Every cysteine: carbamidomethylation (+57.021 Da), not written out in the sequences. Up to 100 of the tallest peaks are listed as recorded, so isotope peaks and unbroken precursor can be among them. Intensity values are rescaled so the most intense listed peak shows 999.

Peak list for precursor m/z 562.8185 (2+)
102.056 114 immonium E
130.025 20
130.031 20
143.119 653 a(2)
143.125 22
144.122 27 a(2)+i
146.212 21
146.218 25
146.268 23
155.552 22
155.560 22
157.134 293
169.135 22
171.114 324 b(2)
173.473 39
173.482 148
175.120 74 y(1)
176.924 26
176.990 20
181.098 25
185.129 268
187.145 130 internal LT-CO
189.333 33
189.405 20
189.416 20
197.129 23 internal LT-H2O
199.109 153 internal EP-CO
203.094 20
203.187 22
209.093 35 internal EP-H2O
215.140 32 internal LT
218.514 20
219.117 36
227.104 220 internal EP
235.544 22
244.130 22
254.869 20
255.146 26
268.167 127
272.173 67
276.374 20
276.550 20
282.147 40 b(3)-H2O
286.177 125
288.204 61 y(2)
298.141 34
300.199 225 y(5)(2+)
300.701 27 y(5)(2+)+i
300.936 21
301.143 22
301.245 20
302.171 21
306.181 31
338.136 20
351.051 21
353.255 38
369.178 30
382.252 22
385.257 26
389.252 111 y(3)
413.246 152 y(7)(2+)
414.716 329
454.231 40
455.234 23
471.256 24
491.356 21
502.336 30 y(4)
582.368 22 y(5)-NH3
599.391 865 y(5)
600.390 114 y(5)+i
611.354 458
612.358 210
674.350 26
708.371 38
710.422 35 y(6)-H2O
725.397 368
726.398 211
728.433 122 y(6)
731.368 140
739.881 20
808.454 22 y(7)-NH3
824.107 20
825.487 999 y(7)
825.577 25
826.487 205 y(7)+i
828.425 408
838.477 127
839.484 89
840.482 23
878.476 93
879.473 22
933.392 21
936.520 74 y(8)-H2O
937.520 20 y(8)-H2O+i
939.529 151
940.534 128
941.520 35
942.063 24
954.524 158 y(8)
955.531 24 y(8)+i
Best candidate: GIEPEPLTLR (confidence 99%)
Modified residues: none | Theoretical neutral mass: 1123.6237 Da | Intensity explained: 50% | Backbone bonds with an ion: 8 of 9 | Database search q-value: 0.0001 | Organism: Nitratidesulfovibrio vulgaris | Neutral mass: 1123.622 Da

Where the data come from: The sample under study is from Nitratidesulfovibrio vulgaris str. Hildenborough. Recorded for this sample: strain: Hildenborough DSM 644; material: whole cell pellet; treatment: no sulfamethoxazole; dose: 0 µM; medium: hydrogen, acetate, sulfate; time: day 31, late stationary phase; extract: tryptic digest of crude extract. Protein digestion was performed with trypsin. Mass spectrometer: Orbitrap Fusion. Fragmentation method: HCD.